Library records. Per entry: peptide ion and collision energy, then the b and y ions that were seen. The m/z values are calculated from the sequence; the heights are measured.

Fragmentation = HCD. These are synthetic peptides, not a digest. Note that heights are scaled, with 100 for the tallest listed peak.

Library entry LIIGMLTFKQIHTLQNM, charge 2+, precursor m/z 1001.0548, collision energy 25
1609.950[36.4%] b14
1395.818[43.7%] b12
1360.704[72.5%] y11
1112.588[35.6%] y9
926.529[91.7%] b16²⁺
887.971[60.5%] y15²⁺
869.508[100.0%] b15²⁺
831.429[51.9%] y14²⁺
743.350[72.0%] y6
528.321[34.7%] b5
392.160[36.2%] y3
227.175[50.7%] b2

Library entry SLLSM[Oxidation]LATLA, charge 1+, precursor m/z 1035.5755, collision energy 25
946.528[100.0%] b9
835.459[38.3%] y8
833.444[82.0%] b8
732.396[99.5%] b7
722.375[17.0%] y7
661.359[63.7%] b6
548.275[50.7%] b5
488.308[18.0%] y5

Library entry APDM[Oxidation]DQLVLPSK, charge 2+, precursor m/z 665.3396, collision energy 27
1258.635[0.6%] y11
1183.566[1.0%] b11
1161.582[11.9%] y10
1096.534[0.5%] b10
1046.555[3.9%] y9
999.482[27.6%] b9
899.520[6.2%] y8
886.398[18.7%] b8
787.329[8.3%] b7
784.493[4.9%] y7
674.245[3.0%] b6
656.434[4.2%] y6
629.821[59.0%] y11²⁺
581.295[1.5%] y10²⁺
546.186[4.4%] b5
543.350[7.2%] y5
444.282[35.1%] y4
431.159[3.8%] b4
331.198[100.0%] y3
284.124[4.7%] b3
234.145[7.0%] y2
169.097[5.2%] b2
147.113[6.2%] y1

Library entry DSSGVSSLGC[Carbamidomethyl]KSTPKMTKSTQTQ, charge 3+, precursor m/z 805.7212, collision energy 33
1337.673[7.2%] y12
1250.641[6.1%] y11
1149.593[31.1%] y10
1107.049[5.7%] y21²⁺
1084.520[3.8%] b21²⁺
1063.533[14.2%] y20²⁺
1052.541[5.3%] y9
1035.022[11.1%] y19²⁺
985.488[100.0%] y18²⁺
941.972[36.8%] y17²⁺
924.445[25.5%] y8
898.456[27.1%] y16²⁺
841.914[46.5%] y15²⁺
813.403[8.2%] y14²⁺
793.405[18.1%] y7
733.388[11.3%] y13²⁺
692.357[13.1%] y6
669.340[2.8%] y12²⁺
625.824[3.1%] y11²⁺
620.252[2.8%] b7
575.300[16.9%] y10²⁺
564.262[7.9%] y5
533.220[7.6%] b6
477.230[8.5%] y4
446.188[32.6%] b5
376.183[8.8%] y3
347.120[80.3%] b4
290.098[7.5%] b3
248.124[68.5%] y2
203.066[58.5%] b2
147.076[66.1%] y1

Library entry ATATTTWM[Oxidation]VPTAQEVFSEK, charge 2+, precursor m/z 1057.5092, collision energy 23
1668.794[4.8%] y14
1567.746[8.9%] y13
1505.694[1.2%] b14
1381.667[18.8%] y12
1248.593[1.9%] b12
1234.631[25.0%] y11
1177.556[1.8%] b11
1135.563[100.0%] y10
979.455[36.0%] b9
971.467[4.7%] y17²⁺
937.463[4.5%] y8
935.948[9.6%] y16²⁺
885.424[7.3%] y15²⁺
880.387[11.9%] b8
866.425[5.7%] y7
834.901[4.0%] y14²⁺
784.377[3.4%] y13²⁺
738.367[4.7%] y6
733.352[7.7%] b7
609.324[3.9%] y5
547.272[6.9%] b6
510.256[14.7%] y4
446.225[1.8%] b5
363.187[12.0%] y3
345.177[3.3%] b4
276.155[1.1%] y2
147.113[2.0%] y1

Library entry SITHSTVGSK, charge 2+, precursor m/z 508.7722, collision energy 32
816.421[97.0%] y8
783.400[6.7%] b8
726.378[4.4%] b7
715.373[48.8%] y7
627.310[5.3%] b6
578.314[78.5%] y6
526.262[13.1%] b5
491.282[17.7%] y5
465.256[9.6%] y9²⁺
439.230[8.9%] b4
408.714[100.0%] y8²⁺
390.235[8.9%] y4
358.190[49.4%] y7²⁺
302.171[9.2%] b3
291.166[22.1%] y3
234.145[11.9%] y2
201.123[51.3%] b2
147.113[34.1%] y1

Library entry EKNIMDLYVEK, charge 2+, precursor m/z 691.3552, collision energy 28
1235.598[4.3%] b10
1124.566[84.7%] y9
1106.555[5.5%] b9
1010.523[40.9%] y8
1007.487[5.5%] b8
897.439[100.0%] y7
844.423[3.6%] b7
766.398[40.8%] y6
731.339[7.1%] b6
651.371[32.0%] y5
626.834[29.9%] y10²⁺
616.312[4.6%] b5
562.786[0.7%] y9²⁺
553.781[0.3%] b9²⁺
538.287[22.6%] y4
504.247[1.0%] b8²⁺
485.272[15.4%] b4
375.224[24.5%] y3
372.188[33.3%] b3
276.155[30.1%] y2
258.145[40.2%] b2
147.113[21.3%] y1

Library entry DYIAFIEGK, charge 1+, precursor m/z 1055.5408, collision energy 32
723.371[12.4%] b6
664.366[26.1%] y6
610.287[73.8%] b5
593.329[33.3%] y5
463.219[100.0%] b4
446.261[47.3%] y4
392.182[72.5%] b3
333.177[47.7%] y3
279.098[35.0%] b2
204.134[29.1%] y2

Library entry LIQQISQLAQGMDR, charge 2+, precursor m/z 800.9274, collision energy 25
1374.679[8.1%] y12
1246.621[25.0%] y11
1180.668[0.9%] b11
1123.647[3.4%] b10
1118.562[30.5%] y10
1005.478[100.0%] y9
995.588[7.5%] b9
924.551[13.0%] b8
918.446[18.0%] y8
811.467[7.6%] b7
790.388[29.8%] y7
744.385[1.1%] y13²⁺
687.843[26.1%] y12²⁺
683.409[6.6%] b6
677.304[49.4%] y6
623.814[2.0%] y11²⁺
606.266[28.9%] y5
596.377[29.4%] b5
483.293[35.8%] b4
478.208[35.2%] y4
421.186[3.6%] y3
355.234[26.9%] b3
290.146[9.9%] y2
227.175[12.2%] b2
175.119[6.1%] y1

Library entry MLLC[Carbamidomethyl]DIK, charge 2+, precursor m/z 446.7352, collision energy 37
761.423[34.0%] y6
648.339[79.1%] y5
535.254[69.0%] y4
375.224[35.5%] y3
358.216[5.0%] b3
260.197[100.0%] y2
245.132[33.9%] b2
147.113[55.1%] y1

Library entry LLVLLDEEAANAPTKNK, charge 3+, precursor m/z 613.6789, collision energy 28
1400.702[1.1%] y13
1287.618[1.8%] y12
1043.548[2.8%] y10
914.505[4.7%] y9
863.473[14.1%] y16²⁺
843.468[4.5%] y8
806.931[100.0%] y15²⁺
772.431[4.7%] y7
757.396[65.2%] y14²⁺
700.854[52.1%] y13²⁺
658.388[3.9%] y6
644.312[23.3%] y12²⁺
586.799[6.5%] y11²⁺
522.278[2.2%] y10²⁺
457.756[1.7%] y9²⁺
439.328[4.7%] b4
389.251[1.0%] y3
326.244[19.3%] b3
261.156[3.8%] y2
227.175[55.3%] b2
147.113[3.1%] y1

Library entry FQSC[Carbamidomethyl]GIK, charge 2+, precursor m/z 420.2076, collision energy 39
692.340[18.9%] y6
564.281[89.3%] y5
477.249[40.1%] y4
317.218[60.5%] y3
276.134[9.9%] b2
260.197[24.7%] y2
147.113[100.0%] y1

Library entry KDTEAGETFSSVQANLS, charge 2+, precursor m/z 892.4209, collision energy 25
1451.665[5.3%] b14
1380.628[11.1%] b13
1252.569[19.0%] b12
1153.501[8.5%] b11
1066.469[8.5%] b10
979.437[18.1%] b9
839.900[100.0%] b16²⁺
832.368[11.4%] b8
731.321[21.9%] b7
726.336[36.1%] b14²⁺
690.818[16.5%] b13²⁺
626.788[6.0%] b12²⁺
545.257[12.5%] b5
532.273[8.6%] y5
474.219[5.5%] b4
404.214[6.2%] y4
333.177[4.1%] y3
219.134[11.5%] y2